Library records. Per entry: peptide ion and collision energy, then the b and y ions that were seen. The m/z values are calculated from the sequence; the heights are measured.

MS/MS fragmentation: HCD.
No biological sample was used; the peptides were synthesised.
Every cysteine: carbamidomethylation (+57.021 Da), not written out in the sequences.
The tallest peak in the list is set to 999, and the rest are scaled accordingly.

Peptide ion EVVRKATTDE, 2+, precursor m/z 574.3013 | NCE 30
148.060 90 y1
229.118 160 b2
263.087 360 y2
364.135 100 y3
500.775 999 b9++
509.780 549 y9++
612.383 90 b5
683.420 220 b6
784.468 170 b7
820.416 80 y7
885.515 120 b8
919.484 140 y8

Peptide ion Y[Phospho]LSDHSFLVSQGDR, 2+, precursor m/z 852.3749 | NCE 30
175.119 390 y1
347.167 230 y3
475.226 110 y4
562.258 999 y5
573.289 410 y10++
630.802 90 y11++
661.326 509 y6
674.318 470 y12++
696.239 140 b5
774.410 490 y7
783.271 120 b6
921.479 629 y8
930.339 110 b7
1008.511 899 y9
1043.423 370 b8
1142.492 470 b9
1145.570 250 y10
1347.629 130 y12

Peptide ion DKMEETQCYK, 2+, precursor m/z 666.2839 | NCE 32
147.113 140 y1
244.129 490 b2
310.176 170 y2
375.170 320 b3
431.684 10 b7++
470.207 370 y3
504.212 90 b4
544.723 20 y8++
598.265 120 y4
608.770 290 y9++
633.255 60 b5
699.313 390 y5
734.303 20 b6
828.356 410 y6
862.361 40 b7
957.398 769 y7
1022.392 40 b8
1088.439 999 y8
1185.455 20 b9

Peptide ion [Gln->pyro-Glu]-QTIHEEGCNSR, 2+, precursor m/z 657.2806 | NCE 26
175.119 50 y1
262.151 30 y2
376.194 40 y3
463.230 450 b4
494.699 999 y8++
536.225 40 y4
551.241 120 y9++
592.273 300 b5
593.246 330 y5
721.315 200 b6
722.289 420 y6
778.337 30 b7
851.331 460 y7
988.390 70 y8
1052.410 20 b9
1139.442 20 b10

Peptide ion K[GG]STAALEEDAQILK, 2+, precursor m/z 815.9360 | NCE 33
147.113 250 y1
260.197 420 y2
330.177 310 b2
373.281 250 y3
408.217 40 b7++
431.225 250 b3
501.340 210 y4
502.262 200 b4
530.251 80 b9++
565.770 40 b10++
572.377 470 y5
573.299 260 b5
686.383 140 b6
687.404 220 y6
815.426 350 b7
816.446 999 y7
944.468 60 b8
945.489 559 y8
1058.573 649 y9
1129.610 689 y10
1200.647 490 y11
1258.591 160 b11
1301.695 599 y12
1371.675 100 b12
1388.727 430 y13

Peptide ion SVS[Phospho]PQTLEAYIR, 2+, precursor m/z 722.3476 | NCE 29
175.119 100 y1
187.108 110 b2
288.203 100 y2
354.106 260 b3
451.266 110 y3
522.303 260 y4
545.798 719 y9++
651.346 380 y5
764.430 410 y6
865.478 999 y7
993.536 290 y8
1090.589 549 y9

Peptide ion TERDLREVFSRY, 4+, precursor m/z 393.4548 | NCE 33
182.081 100 y1
231.098 20 b2
286.645 20 y4++
300.823 20 b7+++
338.182 80 y2
386.209 310 b6++
400.701 30 y6++
425.214 999 y3
447.574 110 y10+++
450.730 629 b7++
478.751 40 y7++
490.588 410 y11+++
500.265 150 b8++
502.226 160 b4
535.293 340 y8++
572.283 310 y4
592.807 50 y9++
615.310 20 b5
671.351 40 y5
800.394 30 y6

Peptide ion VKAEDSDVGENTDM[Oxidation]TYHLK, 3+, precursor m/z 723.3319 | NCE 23
147.113 60 y1
228.171 230 b2
260.197 70 y2
299.208 30 b3
397.256 80 y3
404.705 70 y6++
428.250 30 b4
462.218 30 y7++
512.742 90 y8++
515.738 30 b10++
543.277 60 b5
560.319 50 y4
569.763 120 y9++
572.759 70 b11++
623.283 90 b12++
634.285 30 y10++
661.367 60 y5
662.796 140 y11++
680.797 60 b13++
712.330 120 y12++
745.336 130 b7
754.315 20 b14++
769.843 20 y13++
804.838 20 b15++
808.402 70 y6
813.359 110 y14++
844.405 120 b8
870.873 120 y15++
886.370 20 b16++
901.426 70 b9
923.429 160 y7
935.394 130 y16++
954.899 120 b17++
970.913 999 y17++
1011.441 90 b18++
1024.477 100 y8
1030.469 120 b10
1138.520 90 y9
1144.512 40 b11
1324.584 60 y11
1360.586 30 b13

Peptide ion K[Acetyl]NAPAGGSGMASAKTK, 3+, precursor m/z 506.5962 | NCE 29
147.113 60 y1
248.160 90 y2
262.645 40 b5++
267.666 40 y5++
285.156 330 b2
291.156 80 b6++
303.184 90 y6++
319.666 40 b7++
356.193 350 b3
363.182 40 b8++
368.705 70 y7++
376.255 50 y3
391.693 40 b9++
397.215 130 y8++
440.731 100 y9++
447.293 90 y4
453.246 40 b4
457.213 20 b10++
469.242 60 y10++
497.753 90 y11++
524.283 100 b5
533.271 70 y12++
534.325 360 y5
581.304 60 b6
581.798 999 y13++
605.362 589 y6
617.316 480 y14++
638.326 130 b7
674.338 100 y15++
725.358 30 b8
736.402 140 y7
782.379 260 b9
793.424 190 y8
880.456 50 y9
913.420 30 b10
937.477 40 y10
994.499 130 y11
1065.536 70 y12
1162.589 20 y13

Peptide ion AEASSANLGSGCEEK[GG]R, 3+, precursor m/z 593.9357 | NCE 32
175.119 90 y1
201.087 719 b2
272.124 100 b3
359.156 30 b4
417.257 100 y2
418.190 50 y5++
446.701 30 y6++
490.217 40 y7++
518.727 80 y8++
546.299 150 y3
575.269 100 y9++
631.268 30 b7
632.291 70 y10++
667.810 60 y11++
675.342 200 y4
711.326 60 y12++
744.352 20 b8
754.842 50 y13++
790.360 90 y14++
835.373 120 y5
892.394 360 y6
979.426 320 y7
1036.448 999 y8
1149.532 190 y9
1263.575 90 y10
1334.612 10 y11

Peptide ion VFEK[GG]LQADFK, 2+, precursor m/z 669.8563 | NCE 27
147.113 170 y1
247.144 529 b2
294.181 659 y2
376.187 120 b3
409.208 240 y3
480.245 410 y4
482.267 110 y7++
546.788 450 y8++
608.304 490 y5
618.325 230 b4
620.322 999 y9++
721.388 709 y6
731.409 260 b5
859.467 170 b6
930.504 100 b7
963.526 559 y7
1045.531 230 b8
1092.568 969 y8
1192.600 80 b9
1239.637 130 y9

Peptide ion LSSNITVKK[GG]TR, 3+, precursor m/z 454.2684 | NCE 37
175.119 120 y1
201.123 130 b2
276.167 160 y2
323.703 90 y4++
373.238 70 y5++
402.198 60 b4
423.761 200 y6++
480.303 110 y7++
518.305 370 y3
537.325 70 y8++
580.841 100 y9++
624.357 130 y10++
646.399 629 y4
745.468 450 y5
846.516 999 y6
959.600 140 y7
1073.643 40 y8